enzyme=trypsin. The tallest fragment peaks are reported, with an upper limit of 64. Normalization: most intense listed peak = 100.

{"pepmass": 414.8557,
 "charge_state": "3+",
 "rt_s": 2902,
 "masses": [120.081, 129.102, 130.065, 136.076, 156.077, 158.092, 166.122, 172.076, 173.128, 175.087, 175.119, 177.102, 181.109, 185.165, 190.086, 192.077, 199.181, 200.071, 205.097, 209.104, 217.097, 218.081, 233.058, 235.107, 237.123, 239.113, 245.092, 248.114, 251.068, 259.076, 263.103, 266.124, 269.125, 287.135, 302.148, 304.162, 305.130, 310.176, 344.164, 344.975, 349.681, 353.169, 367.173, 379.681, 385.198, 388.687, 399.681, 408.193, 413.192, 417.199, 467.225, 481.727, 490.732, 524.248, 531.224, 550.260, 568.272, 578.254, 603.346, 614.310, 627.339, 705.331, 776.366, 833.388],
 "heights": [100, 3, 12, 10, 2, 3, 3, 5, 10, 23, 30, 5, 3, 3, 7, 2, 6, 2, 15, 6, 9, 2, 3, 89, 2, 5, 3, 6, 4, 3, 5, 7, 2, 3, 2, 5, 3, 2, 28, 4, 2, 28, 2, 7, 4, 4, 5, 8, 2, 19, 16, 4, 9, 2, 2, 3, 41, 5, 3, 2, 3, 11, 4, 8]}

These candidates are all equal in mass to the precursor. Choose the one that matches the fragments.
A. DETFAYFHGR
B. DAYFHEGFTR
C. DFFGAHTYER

It's C: DFFGAHTYER. Totals of matched b and y ions: 1 for A, 1 for B and 12 for C.

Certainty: 99%
Fragment assignments:
y1: 175.119
y2: 304.162
y3: 467.225
y4: 568.272
y5: 705.331
y5^2: 353.169
y6: 776.366
y6^2: 388.687
y7: 833.388
y7^2: 417.199
y8^2: 490.732
b2: 263.103
y1-NH3: 158.092
y2-NH3: 287.135
y4-H2O: 550.260
y5-H2O^2: 344.164
y6-H2O^2: 379.681
y7-H2O^2: 408.193
y8-H2O^2: 481.727
b2-H2O: 245.092
a2: 235.107
internal FG-CO: 177.102
internal AH-CO: 181.109
internal FG: 205.097
internal AH: 209.104
internal HT: 239.113
internal GAH: 266.124
internal GAHT: 367.173
internal FGAH: 413.192
imm F: 120.081
imm Y: 136.076